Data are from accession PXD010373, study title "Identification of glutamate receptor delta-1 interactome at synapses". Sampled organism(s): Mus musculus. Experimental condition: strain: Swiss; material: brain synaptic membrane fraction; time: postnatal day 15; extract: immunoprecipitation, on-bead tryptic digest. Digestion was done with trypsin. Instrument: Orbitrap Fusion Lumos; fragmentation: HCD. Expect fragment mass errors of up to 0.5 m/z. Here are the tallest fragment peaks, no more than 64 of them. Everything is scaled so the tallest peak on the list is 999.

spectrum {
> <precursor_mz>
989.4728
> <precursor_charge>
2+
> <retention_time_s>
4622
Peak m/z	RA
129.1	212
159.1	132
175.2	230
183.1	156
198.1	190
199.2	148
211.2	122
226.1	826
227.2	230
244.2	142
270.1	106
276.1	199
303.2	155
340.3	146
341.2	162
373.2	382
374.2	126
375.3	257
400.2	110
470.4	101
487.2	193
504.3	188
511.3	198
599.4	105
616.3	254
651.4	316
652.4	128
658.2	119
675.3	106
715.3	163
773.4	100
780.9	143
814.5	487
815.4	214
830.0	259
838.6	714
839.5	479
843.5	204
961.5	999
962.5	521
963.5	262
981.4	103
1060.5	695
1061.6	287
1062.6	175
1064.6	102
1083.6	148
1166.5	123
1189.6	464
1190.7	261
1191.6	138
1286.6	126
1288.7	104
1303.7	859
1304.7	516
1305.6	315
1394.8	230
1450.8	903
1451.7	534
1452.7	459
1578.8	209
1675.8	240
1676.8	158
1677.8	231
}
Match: TSNPQFNEVFYFEVTR, 99%
Formula: C91H128N22O28
Intensity explained: 59%
Cleavages seen: 13 of 15
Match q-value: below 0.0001
Protein match: Ras GTPase-activating protein 2 (Rasa2, P58069)
Position in protein: 215-230
Order taken from the database: T1-N3
Assigned peaks:
y1	175.2
y2	276.1
b3	303.2
y3	375.3
b4	400.2
y4-NH3	487.2
y4	504.3
b5-NH3	511.3
y5	651.4
b6-NH3	658.2
b6	675.3
y12-H2O^2+	780.9
y6	814.5
y6 M+1	815.4
y13^2+	838.6
y7	961.5
y7 M+1	962.5
y8	1060.5
y8 M+1	1061.6
y9	1189.6
y9 M+1	1190.7
y10-NH3	1286.6
y10	1303.7
y10 M+1	1304.7
y11	1450.8
y11 M+1	1451.7
y12	1578.8
y13	1675.8
y13 M+1	1676.8